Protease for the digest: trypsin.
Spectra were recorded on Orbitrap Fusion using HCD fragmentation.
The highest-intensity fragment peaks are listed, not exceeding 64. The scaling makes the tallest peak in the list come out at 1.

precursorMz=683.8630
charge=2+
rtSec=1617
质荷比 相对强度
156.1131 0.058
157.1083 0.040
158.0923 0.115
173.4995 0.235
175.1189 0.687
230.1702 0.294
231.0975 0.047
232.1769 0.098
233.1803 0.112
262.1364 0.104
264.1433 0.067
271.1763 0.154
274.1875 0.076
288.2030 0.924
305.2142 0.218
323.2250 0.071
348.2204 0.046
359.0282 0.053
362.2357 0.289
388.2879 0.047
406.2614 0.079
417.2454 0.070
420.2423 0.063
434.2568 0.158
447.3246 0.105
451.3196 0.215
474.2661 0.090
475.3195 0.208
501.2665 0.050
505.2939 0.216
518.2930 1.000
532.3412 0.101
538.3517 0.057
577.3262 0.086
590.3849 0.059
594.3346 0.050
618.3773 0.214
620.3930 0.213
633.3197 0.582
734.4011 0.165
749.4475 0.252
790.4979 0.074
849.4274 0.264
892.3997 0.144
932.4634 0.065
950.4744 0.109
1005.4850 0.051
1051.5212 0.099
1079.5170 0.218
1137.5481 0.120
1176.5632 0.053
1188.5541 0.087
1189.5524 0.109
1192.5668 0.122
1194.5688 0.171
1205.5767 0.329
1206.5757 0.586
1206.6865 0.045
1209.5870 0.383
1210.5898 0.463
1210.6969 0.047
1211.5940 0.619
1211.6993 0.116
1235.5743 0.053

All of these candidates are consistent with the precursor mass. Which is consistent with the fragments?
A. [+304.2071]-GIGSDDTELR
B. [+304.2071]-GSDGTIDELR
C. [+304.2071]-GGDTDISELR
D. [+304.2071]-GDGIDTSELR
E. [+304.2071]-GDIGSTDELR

The answer is A, [+304.2071]-GIGSDDTELR.

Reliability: 0.99
Matched peaks: 157.11 (y1-H2O); 158.09 (y1-NH3); 175.12 (y1); 231.10 (internal-TE); 271.18 (y2-NH3); 288.20 (y2); 305.21 (whole tag); 362.24 (b1); 417.25 (y3); 447.32 (a2); 475.32 (b2); 501.27 (y4-NH3); 518.29 (y4); 532.34 (b3); 633.32 (y5); 734.40 (b5); 849.43 (b6); 892.40 (y8); 932.46 (b7-H2O); 950.47 (b7); 1005.49 (y9); 1051.52 (a8); 1079.52 (b8)